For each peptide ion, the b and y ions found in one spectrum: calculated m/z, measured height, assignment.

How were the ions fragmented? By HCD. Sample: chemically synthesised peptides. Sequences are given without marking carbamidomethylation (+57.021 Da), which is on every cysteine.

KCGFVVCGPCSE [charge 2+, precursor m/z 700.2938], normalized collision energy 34
148.060 ... 53 (y1)
235.092 ... 97 (y2)
289.133 ... 23 (b2)
346.154 ... 9 (b3)
395.123 ... 34 (y3)
426.199 ... 3 (b7^2)
454.710 ... 4 (b8^2)
492.176 ... 100 (y4)
549.197 ... 56 (y5)
592.291 ... 90 (b5)
691.360 ... 82 (b6)
709.228 ... 38 (y6)
808.296 ... 10 (y7)
851.390 ... 43 (b7)
908.412 ... 77 (b8)
1005.464 ... 3 (b9)
1165.495 ... 11 (b10)

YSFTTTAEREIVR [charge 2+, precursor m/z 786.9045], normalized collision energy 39
175.119 ... 100 (y1)
251.103 ... 39 (b2)
274.187 ... 10 (y2)
387.271 ... 22 (y3)
398.171 ... 6 (b3)
401.233 ... 1 (y6^2)
436.751 ... 6 (y7^2)
487.275 ... 7 (y8^2)
499.219 ... 3 (b4)
516.314 ... 16 (y4)
537.799 ... 6 (y9^2)
588.323 ... 5 (y10^2)
593.772 ... 1 (b10^2)
661.857 ... 11 (y11^2)
672.415 ... 5 (y5)
705.373 ... 14 (y12^2)
772.351 ... 2 (b7)
872.495 ... 4 (y7)
973.543 ... 4 (y8)
1074.590 ... 3 (y9)
1175.638 ... 3 (y10)
1186.537 ... 5 (b10)
1299.622 ... 4 (b11)
1398.690 ... 5 (b12)

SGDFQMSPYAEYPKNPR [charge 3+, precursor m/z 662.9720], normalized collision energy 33
145.061 ... 24 (b2)
175.119 ... 2 (y1)
260.088 ... 86 (b3)
272.172 ... 20 (y2)
306.185 ... 8 (y5^2)
386.215 ... 10 (y3)
387.716 ... 6 (y6^2)
407.156 ... 13 (b4)
452.238 ... 2 (y7^2)
487.756 ... 13 (y8^2)
514.310 ... 4 (y4)
535.215 ... 6 (b5)
569.288 ... 18 (y9^2)
611.362 ... 87 (y5)
617.814 ... 100 (y10^2)
661.330 ... 74 (y11^2)
666.255 ... 2 (b6)
726.851 ... 35 (y12^2)
774.426 ... 61 (y6)
790.880 ... 7 (y13^2)
903.468 ... 47 (y7)
974.505 ... 55 (y8)
1137.569 ... 21 (y9)
1234.621 ... 33 (y10)
1321.654 ... 13 (y11)

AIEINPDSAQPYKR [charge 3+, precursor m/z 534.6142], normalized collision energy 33
175.119 ... 14 (y1)
185.128 ... 53 (b2)
282.169 ... 2 (y4^2)
303.214 ... 3 (y2)
314.171 ... 20 (b3)
346.198 ... 1 (y5^2)
381.716 ... 1 (y6^2)
425.233 ... 12 (y7^2)
427.255 ... 1 (b4)
466.277 ... 2 (y3)
482.746 ... 7 (y8^2)
531.272 ... 100 (y9^2)
541.298 ... 1 (b5)
563.330 ... 49 (y4)
588.294 ... 40 (y10^2)
644.836 ... 8 (y11^2)
691.389 ... 10 (y5)
709.357 ... 14 (y12^2)
714.362 ... 1 (b13^2)
762.426 ... 8 (y6)
765.899 ... 1 (y13^2)
849.458 ... 19 (y7)
964.485 ... 10 (y8)
1061.537 ... 37 (y9)
1175.580 ... 6 (y10)
1299.622 ... 1 (b12)

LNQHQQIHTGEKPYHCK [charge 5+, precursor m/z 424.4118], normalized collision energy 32
147.113 ... 48 (y1)
228.134 ... 13 (b2)
307.143 ... 62 (y2)
352.663 ... 95 (y5^2)
416.710 ... 20 (y6^2)
444.202 ... 89 (y3)
509.742 ... 29 (y8^2)
560.266 ... 92 (y9^2)
588.286 ... 100 (y14^3)
607.266 ... 34 (y4)
628.796 ... 34 (y10^2)
704.318 ... 77 (y5)
813.396 ... 17 (y13^2)

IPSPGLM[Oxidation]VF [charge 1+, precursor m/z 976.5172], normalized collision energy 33
211.144 ... 9 (b2)
265.155 ... 2 (y2)
298.176 ... 5 (b3)
395.229 ... 3 (b4)
412.190 ... 8 (y3)
452.250 ... 19 (b5)
525.274 ... 2 (y4)
565.334 ... 17 (b6)
679.348 ... 100 (y6)
712.370 ... 17 (b7)
766.380 ... 12 (y7)
811.438 ... 11 (b8)
863.433 ... 19 (y8)

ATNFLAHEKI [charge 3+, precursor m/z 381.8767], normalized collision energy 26
132.102 ... 44 (y1)
173.092 ... 41 (b2)
260.197 ... 25 (y2)
263.653 ... 8 (y4^2)
299.171 ... 22 (y5^2)
355.713 ... 16 (y6^2)
389.239 ... 21 (y3)
429.248 ... 50 (y7^2)
486.269 ... 67 (y8^2)
506.764 ... 35 (b9^2)
526.298 ... 51 (y4)
536.793 ... 39 (y9^2)
597.336 ... 100 (y5)
710.420 ... 97 (y6)
857.488 ... 47 (y7)

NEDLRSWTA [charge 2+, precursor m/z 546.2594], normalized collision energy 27
191.103 ... 45 (y2)
244.093 ... 38 (b2)
358.172 ... 1 (b6^2)
359.120 ... 12 (b3)
377.182 ... 3 (y3)
451.212 ... 8 (b7^2)
464.214 ... 1 (y4)
472.204 ... 2 (b4)
489.238 ... 1 (y8^2)
501.736 ... 15 (b8^2)
620.315 ... 19 (y5)
628.305 ... 10 (b5)
715.337 ... 9 (b6)
733.399 ... 26 (y6)
848.426 ... 100 (y7)
901.416 ... 44 (b7)
977.469 ... 9 (y8)
1002.464 ... 5 (b8)

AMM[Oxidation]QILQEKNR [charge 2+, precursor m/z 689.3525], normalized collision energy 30
175.119 ... 16 (y1)
203.085 ... 17 (b2)
289.162 ... 14 (y2)
350.120 ... 17 (b3)
417.257 ... 17 (y3)
478.179 ... 22 (b4)
514.796 ... 3 (y8^2)
546.299 ... 25 (y4)
588.314 ... 49 (y9^2)
591.263 ... 12 (b5)
653.834 ... 17 (y10^2)
674.358 ... 42 (y5)
787.442 ... 100 (y6)
900.526 ... 43 (y7)
1028.585 ... 45 (y8)
1175.620 ... 5 (y9)

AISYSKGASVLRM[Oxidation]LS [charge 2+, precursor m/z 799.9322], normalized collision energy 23
185.128 ... 7 (b2)
272.160 ... 13 (b3)
366.169 ... 5 (y3)
435.224 ... 5 (b4)
522.256 ... 27 (b5)
522.270 ... 27 (y4)
539.301 ... 7 (b11^2)
539.308 ... 7 (y10^2)
582.824 ... 15 (y11^2)
617.351 ... 7 (b12^2)
635.354 ... 11 (y5)
650.351 ... 17 (b6)
664.356 ... 19 (y12^2)
690.869 ... 19 (b13^2)
707.372 ... 7 (b7)
707.872 ... 71 (y13^2)
734.423 ... 7 (y6)
747.411 ... 100 (b14^2)
764.414 ... 7 (y14^2)
778.409 ... 19 (b8)
821.455 ... 22 (y7)
865.441 ... 4 (b9)
892.492 ... 9 (y8)
949.514 ... 58 (y9)
964.510 ... 4 (b10)
1077.594 ... 18 (b11)
1077.609 ... 18 (y10)
1164.641 ... 13 (y11)
1327.704 ... 3 (y12)
1414.736 ... 4 (y13)